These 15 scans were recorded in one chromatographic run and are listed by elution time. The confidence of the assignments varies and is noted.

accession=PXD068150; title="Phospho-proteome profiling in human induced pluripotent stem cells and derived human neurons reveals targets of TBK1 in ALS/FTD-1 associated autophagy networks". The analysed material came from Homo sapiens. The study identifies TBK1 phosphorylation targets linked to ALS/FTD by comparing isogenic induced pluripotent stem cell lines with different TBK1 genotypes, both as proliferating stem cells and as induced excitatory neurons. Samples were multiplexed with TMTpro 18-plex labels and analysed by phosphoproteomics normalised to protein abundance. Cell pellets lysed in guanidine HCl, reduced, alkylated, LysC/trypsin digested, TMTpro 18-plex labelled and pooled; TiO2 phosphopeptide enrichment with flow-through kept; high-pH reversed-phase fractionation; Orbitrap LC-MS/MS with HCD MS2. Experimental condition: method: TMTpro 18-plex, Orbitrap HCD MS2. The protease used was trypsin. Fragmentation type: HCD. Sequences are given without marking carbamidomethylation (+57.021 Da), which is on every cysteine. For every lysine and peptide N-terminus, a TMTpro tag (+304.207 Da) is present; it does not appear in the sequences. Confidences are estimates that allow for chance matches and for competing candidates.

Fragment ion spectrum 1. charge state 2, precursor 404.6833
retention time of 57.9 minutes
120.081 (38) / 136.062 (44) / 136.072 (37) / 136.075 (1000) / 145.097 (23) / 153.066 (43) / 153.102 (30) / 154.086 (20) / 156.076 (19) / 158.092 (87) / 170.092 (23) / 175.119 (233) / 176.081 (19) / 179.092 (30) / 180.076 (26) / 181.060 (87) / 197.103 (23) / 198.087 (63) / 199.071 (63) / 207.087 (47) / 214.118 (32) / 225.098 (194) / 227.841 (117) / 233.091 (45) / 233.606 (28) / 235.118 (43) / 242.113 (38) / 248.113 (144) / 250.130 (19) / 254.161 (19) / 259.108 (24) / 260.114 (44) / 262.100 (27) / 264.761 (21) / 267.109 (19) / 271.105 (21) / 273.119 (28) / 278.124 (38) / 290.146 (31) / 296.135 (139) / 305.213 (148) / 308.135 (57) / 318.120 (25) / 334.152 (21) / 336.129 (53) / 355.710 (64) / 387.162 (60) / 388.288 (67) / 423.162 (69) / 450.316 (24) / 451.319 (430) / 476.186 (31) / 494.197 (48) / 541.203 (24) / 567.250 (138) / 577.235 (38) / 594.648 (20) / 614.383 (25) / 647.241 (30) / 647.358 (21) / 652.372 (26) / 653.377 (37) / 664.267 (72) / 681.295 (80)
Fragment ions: none made
Ranking: no peptide assigned

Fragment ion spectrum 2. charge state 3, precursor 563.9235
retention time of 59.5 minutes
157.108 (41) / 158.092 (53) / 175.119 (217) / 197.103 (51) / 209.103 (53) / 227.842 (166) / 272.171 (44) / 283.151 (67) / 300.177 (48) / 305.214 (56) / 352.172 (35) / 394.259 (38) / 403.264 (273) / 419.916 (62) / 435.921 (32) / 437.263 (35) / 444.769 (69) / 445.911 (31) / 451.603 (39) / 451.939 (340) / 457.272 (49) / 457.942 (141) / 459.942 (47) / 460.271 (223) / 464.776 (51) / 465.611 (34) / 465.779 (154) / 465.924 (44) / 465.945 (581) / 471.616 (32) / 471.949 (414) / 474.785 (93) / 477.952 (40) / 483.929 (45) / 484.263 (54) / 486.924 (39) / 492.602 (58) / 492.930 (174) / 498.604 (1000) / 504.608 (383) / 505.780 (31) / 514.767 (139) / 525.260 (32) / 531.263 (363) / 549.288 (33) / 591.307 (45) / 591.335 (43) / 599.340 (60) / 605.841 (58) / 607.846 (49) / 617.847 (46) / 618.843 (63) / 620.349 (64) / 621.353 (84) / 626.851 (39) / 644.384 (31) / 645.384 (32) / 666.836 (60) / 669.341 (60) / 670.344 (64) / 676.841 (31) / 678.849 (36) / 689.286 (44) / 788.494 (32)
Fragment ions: none made
Ranking: unidentified

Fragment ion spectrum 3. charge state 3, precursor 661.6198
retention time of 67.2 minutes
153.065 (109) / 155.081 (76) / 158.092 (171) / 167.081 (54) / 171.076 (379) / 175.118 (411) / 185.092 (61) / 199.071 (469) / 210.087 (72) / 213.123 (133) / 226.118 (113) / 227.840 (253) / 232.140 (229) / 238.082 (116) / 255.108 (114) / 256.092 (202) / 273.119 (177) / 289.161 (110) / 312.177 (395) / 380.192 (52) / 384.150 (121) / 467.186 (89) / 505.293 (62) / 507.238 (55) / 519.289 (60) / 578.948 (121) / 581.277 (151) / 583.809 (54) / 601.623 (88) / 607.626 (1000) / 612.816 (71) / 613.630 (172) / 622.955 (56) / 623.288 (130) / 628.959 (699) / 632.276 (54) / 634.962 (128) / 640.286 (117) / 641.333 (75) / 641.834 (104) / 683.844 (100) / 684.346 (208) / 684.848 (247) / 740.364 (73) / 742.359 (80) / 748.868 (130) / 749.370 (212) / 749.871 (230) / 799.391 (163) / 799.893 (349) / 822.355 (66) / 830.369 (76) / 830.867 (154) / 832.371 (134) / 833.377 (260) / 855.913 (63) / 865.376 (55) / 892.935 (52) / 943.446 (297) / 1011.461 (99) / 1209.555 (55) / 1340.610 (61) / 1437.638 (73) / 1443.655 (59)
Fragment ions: none made
Ranking: none found

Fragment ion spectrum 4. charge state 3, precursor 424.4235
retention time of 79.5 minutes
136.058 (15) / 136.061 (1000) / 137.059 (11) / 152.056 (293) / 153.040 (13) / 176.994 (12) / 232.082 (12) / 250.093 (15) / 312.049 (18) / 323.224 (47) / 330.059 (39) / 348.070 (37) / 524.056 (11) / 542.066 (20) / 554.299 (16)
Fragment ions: none made
Ranking: unknown

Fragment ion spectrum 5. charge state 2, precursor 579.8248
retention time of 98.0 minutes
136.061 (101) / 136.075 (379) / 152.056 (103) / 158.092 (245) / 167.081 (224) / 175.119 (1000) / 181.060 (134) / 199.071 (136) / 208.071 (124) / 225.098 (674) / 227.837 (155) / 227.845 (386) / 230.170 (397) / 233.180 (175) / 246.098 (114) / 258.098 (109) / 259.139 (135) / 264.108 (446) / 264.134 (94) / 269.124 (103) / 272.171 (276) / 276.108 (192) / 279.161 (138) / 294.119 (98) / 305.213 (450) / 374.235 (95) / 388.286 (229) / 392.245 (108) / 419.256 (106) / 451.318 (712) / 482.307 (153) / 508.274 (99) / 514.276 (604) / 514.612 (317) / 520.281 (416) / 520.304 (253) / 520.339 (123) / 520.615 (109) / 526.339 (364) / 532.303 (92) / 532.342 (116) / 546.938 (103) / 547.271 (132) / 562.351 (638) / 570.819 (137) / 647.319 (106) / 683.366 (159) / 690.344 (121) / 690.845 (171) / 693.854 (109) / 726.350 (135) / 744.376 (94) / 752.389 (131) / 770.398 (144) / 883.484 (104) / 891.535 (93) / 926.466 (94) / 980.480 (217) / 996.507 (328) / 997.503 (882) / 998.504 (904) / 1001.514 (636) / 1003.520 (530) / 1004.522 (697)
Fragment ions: y1 175.119 | b1 392.245 | b2 520.304 | b3 683.366 | b4 770.398 | b5 883.484 | y1-NH3 158.092 | y2-NH3 259.139 | b4-H2O 752.389 | precursor-H2O 2+ 570.819 | Y immonium 136.075 | cleaved tag 305.213
Ranking: {"SQYSLTR": "85%"}
Explained intensity: 19% | Source protein: Ubiquitin-conjugating enzyme E2 Q1 (UBE2Q1, Q7Z7E8) | Location: 391-397

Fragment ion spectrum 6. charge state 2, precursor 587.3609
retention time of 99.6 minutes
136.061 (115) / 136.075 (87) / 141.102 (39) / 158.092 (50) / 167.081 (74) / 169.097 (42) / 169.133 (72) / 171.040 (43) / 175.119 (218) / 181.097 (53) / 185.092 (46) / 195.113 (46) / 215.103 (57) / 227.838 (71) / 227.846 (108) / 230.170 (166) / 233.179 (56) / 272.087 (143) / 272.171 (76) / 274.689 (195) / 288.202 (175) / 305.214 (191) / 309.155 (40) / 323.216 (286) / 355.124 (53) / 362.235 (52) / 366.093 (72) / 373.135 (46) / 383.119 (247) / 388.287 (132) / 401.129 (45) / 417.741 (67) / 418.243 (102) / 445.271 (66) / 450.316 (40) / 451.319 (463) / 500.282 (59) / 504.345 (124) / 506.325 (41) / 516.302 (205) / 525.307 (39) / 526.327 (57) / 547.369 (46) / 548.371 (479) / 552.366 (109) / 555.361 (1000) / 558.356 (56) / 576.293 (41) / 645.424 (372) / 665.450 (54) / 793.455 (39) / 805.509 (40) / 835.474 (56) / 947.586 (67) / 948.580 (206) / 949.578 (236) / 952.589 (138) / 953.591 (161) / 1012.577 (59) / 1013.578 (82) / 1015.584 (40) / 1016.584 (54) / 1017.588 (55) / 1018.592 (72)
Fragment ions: none made
Ranking: unassigned

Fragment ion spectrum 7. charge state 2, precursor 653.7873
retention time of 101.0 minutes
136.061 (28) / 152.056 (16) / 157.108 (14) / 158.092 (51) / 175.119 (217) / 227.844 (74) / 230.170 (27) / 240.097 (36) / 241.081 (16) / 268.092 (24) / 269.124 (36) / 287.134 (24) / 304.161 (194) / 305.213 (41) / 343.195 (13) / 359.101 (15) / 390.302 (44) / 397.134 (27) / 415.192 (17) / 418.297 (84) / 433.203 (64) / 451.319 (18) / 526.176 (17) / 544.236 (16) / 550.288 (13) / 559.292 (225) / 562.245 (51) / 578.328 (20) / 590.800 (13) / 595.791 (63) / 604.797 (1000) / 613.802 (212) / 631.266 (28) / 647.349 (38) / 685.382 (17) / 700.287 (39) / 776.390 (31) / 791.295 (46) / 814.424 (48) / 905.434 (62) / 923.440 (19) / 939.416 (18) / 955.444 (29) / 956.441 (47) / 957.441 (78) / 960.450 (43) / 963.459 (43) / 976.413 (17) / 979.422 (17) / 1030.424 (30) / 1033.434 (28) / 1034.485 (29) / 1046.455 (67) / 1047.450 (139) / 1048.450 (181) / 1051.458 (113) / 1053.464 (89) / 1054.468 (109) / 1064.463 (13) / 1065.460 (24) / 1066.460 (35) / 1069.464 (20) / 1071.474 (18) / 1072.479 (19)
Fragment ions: y1 175.119 | y2 304.161 | y3 433.203 | y4 562.245 | b1 418.297 | b2 578.328 | y1-H2O 157.108 | y1-NH3 158.092 | y2-NH3 287.134 | y3-H2O 415.192 | y4-H2O 544.236 | y5-H3PO4 631.266 | y6-H3PO4 791.295 | b3-H3PO4 647.349 | b4-H3PO4 776.390 | b5-H3PO4 905.434 | a1 390.302 | precursor-H3PO4 2+ 604.797 | cleaved tag 305.213
Ranking: {"ICS(ph)EEER": "95%"}
Explained intensity: 48% | Source protein: MICOS complex subunit MIC19 (CHCHD3, Q9NX63) | Location: 111-117

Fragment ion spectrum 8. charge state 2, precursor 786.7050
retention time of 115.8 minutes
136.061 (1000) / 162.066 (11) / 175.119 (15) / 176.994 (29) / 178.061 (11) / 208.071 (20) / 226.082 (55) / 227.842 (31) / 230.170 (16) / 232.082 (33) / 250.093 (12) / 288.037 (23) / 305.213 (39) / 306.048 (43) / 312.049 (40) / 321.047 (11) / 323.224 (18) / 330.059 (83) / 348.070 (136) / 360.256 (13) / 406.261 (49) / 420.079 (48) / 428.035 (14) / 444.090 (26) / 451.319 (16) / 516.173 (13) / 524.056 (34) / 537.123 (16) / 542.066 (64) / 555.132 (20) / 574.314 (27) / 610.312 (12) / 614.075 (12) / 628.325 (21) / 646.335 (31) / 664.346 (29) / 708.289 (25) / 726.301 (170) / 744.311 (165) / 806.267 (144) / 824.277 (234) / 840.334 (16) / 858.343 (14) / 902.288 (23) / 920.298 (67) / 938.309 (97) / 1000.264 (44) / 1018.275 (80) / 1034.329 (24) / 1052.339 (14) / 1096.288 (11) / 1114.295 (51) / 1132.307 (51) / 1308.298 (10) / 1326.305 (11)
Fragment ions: none made
Ranking: none found

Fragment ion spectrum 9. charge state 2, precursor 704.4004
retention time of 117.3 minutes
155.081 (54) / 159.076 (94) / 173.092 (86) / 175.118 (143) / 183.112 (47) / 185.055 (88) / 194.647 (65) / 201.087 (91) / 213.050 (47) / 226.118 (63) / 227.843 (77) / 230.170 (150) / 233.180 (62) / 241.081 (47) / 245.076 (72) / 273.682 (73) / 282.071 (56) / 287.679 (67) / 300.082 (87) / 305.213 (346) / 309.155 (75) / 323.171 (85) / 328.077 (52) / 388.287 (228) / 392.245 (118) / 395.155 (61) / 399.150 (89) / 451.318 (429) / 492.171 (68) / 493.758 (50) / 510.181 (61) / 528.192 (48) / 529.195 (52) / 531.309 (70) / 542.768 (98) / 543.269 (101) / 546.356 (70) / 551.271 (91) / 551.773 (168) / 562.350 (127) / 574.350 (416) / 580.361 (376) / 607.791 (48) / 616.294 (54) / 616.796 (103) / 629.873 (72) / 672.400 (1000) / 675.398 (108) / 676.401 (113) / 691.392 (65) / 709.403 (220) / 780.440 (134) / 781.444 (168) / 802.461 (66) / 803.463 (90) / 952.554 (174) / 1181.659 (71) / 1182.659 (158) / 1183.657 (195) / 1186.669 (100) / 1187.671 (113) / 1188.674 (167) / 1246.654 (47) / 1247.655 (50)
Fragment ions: none made
Ranking: unassigned

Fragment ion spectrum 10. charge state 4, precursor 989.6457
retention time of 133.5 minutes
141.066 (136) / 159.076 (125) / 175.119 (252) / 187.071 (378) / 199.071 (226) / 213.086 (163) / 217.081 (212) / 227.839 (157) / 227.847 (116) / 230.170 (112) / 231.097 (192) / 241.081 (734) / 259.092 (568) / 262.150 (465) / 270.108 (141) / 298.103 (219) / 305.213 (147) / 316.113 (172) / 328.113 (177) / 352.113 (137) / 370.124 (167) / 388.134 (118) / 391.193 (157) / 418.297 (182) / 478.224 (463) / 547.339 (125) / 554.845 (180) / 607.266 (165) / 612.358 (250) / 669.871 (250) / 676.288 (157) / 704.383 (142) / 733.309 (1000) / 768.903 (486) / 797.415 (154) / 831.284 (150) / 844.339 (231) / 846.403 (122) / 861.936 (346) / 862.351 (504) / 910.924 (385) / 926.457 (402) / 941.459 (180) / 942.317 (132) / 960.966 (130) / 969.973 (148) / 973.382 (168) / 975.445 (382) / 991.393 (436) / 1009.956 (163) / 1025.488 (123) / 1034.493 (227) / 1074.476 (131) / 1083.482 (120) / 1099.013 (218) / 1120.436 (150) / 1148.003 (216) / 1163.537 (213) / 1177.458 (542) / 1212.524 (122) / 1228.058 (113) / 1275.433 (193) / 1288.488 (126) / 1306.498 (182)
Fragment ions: none made
Ranking: none found

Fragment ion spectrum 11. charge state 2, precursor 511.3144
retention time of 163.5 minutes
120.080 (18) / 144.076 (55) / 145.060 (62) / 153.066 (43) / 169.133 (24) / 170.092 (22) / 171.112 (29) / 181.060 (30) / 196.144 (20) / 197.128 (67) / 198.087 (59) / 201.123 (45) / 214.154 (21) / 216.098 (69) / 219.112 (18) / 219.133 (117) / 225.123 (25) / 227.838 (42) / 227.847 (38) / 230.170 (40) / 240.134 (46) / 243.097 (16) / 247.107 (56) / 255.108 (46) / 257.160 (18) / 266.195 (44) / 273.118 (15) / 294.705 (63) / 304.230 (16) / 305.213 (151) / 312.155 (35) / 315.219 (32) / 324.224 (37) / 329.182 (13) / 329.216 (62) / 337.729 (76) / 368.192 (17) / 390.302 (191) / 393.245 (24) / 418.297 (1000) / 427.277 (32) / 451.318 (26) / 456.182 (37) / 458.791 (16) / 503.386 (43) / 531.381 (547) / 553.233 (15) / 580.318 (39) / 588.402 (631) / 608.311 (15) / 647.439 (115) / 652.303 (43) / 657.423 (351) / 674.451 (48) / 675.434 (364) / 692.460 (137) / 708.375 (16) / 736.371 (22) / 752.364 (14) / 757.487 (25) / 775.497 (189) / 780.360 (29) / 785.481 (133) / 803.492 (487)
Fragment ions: y2 219.133 | b1 418.297 | b2 531.381 | b3 588.402 | b4 675.434 | b5 803.492 | y2-H2O 201.123 | y3-H2O 329.182 | b4-H2O 657.423 | b5-H2O 785.481 | a1 390.302 | a2 503.386 | a4 647.439 | a5 775.497 | internal GS 145.060 | internal LG 171.112 | internal SQ-H2O 198.087 | internal SQ 216.098 | internal GSQ-H2O 255.108 | internal GSQ 273.118 | cleaved tag 305.213
Ranking: {"LLGSQLS": "50%"}

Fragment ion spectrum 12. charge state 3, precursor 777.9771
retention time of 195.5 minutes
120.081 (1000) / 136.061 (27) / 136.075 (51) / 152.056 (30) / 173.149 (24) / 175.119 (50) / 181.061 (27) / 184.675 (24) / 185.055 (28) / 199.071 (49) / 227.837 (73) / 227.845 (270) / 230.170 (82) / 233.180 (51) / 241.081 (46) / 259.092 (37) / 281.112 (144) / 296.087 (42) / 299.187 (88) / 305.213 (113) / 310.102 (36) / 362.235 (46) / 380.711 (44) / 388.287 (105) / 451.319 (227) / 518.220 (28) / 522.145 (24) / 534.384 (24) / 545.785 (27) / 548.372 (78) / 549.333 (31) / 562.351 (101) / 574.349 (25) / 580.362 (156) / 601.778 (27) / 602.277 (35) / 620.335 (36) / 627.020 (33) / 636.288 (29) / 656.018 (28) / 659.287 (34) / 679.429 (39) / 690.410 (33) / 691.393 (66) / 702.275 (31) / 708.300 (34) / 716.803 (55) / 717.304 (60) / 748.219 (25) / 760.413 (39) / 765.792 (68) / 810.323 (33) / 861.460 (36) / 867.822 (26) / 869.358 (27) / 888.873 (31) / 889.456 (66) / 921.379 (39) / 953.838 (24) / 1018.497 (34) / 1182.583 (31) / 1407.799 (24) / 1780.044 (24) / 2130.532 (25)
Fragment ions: none made
Ranking: no reliable match

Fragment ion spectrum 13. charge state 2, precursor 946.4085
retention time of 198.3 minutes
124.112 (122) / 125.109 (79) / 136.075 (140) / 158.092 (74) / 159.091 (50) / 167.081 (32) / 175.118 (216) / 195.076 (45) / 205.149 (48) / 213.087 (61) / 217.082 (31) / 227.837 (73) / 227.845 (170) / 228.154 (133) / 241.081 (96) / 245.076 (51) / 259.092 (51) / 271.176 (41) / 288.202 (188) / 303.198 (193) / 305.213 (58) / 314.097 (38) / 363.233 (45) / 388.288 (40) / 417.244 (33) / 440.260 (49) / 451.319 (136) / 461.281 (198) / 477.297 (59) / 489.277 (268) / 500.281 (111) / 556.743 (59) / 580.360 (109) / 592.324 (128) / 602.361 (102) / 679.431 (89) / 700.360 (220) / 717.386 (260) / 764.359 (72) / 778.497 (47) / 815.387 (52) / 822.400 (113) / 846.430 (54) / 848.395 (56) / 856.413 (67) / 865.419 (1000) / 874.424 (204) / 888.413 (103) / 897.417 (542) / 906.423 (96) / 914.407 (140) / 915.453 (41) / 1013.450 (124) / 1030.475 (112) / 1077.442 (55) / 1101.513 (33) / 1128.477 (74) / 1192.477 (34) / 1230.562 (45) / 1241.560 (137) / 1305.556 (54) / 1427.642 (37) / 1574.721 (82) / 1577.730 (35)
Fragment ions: none made
Ranking: none found

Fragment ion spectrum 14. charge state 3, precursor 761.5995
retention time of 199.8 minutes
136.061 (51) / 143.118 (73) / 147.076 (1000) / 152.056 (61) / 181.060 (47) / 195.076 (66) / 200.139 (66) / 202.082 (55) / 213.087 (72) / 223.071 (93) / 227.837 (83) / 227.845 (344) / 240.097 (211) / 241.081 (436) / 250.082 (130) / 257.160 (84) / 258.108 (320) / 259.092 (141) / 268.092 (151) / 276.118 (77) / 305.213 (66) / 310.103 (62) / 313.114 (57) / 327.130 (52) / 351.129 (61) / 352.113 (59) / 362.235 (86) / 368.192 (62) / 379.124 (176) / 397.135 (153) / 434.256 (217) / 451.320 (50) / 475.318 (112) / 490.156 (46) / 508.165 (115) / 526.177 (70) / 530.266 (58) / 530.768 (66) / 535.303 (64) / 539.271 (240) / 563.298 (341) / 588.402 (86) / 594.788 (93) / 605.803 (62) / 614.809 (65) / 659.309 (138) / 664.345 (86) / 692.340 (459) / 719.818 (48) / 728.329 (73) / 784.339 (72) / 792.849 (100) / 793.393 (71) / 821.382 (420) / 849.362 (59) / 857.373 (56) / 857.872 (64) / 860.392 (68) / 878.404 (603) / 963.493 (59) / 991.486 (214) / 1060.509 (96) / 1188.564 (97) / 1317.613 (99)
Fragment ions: none made
Ranking: no reliable match

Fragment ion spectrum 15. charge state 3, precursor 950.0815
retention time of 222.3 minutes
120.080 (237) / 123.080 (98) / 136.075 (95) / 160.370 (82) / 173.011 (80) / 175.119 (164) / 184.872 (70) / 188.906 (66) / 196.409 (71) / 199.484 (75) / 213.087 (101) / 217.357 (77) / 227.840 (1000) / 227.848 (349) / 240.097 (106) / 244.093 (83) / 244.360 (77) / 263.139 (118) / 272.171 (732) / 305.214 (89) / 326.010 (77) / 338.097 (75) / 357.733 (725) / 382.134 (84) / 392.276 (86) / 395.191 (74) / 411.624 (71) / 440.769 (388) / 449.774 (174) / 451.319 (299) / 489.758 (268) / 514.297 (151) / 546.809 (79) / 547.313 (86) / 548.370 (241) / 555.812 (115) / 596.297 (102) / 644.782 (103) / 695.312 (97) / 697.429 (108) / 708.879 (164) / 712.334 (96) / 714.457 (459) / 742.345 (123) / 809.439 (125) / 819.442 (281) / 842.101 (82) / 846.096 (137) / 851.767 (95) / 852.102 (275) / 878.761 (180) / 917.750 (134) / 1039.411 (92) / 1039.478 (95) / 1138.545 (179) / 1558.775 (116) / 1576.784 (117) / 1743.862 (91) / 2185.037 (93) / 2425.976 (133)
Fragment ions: none made
Ranking: no peptide assigned